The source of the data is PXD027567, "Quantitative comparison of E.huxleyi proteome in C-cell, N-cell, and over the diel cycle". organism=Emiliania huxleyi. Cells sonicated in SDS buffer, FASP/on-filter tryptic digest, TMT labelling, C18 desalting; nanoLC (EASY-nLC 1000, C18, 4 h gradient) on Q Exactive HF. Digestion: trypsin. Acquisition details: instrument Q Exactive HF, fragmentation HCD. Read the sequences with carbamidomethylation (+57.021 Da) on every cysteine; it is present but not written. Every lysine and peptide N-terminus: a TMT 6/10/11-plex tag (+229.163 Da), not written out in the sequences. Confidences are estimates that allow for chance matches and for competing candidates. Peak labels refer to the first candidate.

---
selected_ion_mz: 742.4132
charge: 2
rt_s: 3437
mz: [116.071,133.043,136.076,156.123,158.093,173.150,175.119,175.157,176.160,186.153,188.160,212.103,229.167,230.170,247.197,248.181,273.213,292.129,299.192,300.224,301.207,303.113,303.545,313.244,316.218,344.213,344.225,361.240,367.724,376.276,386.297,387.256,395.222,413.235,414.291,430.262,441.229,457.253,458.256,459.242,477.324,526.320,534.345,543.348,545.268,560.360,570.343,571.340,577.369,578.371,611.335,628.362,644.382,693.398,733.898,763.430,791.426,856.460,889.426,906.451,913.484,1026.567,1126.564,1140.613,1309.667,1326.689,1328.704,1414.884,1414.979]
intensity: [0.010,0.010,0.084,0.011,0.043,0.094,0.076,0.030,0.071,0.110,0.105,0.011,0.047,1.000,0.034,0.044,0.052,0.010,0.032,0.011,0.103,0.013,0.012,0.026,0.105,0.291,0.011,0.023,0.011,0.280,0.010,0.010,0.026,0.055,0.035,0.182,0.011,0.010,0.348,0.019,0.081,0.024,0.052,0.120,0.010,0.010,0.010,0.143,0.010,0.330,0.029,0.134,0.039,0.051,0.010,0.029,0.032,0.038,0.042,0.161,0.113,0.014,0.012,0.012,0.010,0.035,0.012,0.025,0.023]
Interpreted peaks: imm Y (136.08); intact tag (230.17); a1 (316.22); b1 (344.21); y1 (376.28); a2 (430.26); b2-NH3 (441.23); b2 (458.26); y2 (477.32); a3 (543.35); y3-H2O (560.36); b3 (571.34); y3 (578.37); b4-NH3 (611.34); b4 (628.36); y4 (693.40); parent-NH3(2+) (733.90); a5 (763.43); b5 (791.43); y5 (856.46); b6-NH3 (889.43); b6 (906.45); y6 (913.48); y7 (1026.57); y8 (1140.61)
Top candidate: NNLGYDTTK
Conf.: 99%
Competing matches: -
Modifications: only the fixed ones; Molecular formula: C59[13C]8H108N14[15N]2O21; Calculated monoisotopic mass: 1482.8084 Da; Explained intensity: 72%; Bond coverage: 8 of 8; Protein's organism: Emiliania huxleyi; Neutral mass: 1482.812 Da